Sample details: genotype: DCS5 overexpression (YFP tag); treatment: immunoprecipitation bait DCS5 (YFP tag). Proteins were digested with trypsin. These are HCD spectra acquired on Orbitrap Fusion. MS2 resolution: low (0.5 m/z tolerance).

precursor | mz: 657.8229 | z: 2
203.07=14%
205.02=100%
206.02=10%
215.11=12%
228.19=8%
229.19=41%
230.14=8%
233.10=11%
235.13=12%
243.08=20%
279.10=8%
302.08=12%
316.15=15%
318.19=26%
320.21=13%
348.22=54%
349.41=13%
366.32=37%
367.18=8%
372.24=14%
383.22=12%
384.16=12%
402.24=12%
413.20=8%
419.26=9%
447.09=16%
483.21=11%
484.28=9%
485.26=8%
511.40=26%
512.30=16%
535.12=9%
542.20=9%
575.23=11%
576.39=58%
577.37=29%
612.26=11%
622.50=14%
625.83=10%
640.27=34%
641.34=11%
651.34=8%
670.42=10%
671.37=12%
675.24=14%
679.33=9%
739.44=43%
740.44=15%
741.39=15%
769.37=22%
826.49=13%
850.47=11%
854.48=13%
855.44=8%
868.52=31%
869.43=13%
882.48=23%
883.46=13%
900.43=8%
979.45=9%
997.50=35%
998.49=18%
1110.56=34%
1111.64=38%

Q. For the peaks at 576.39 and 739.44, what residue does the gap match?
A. That is a gap of 163.05, so it matches tyrosine (Y) (residue mass 163.06).

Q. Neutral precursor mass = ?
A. 1313.631 Da, which is the difference m/z − 1.00728 multiplied by 2.

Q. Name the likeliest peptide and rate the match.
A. {"GM(+15.99)LEEYPLHPL": "firm"}

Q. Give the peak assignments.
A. 229.19 y2, 366.32 y3, 576.39 y5, 739.44 y6, 868.52 y7, 997.50 y8, 1110.56 y9, 205.02 b2, 318.19 b3, 447.09 b4, 348.22 y3-H2O, 850.47 y7-H2O, 419.26 a4, 367.18 y3 iso1, 577.37 y5 iso1, 740.44 y6 iso1, 869.43 y7 iso1, 998.49 y8 iso1

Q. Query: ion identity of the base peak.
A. The ion b2 accounts for m/z 205.02: the first 2 residues (GM), charge 1+.

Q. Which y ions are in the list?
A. y2, y3, y5, y6, y7, y8 and y9.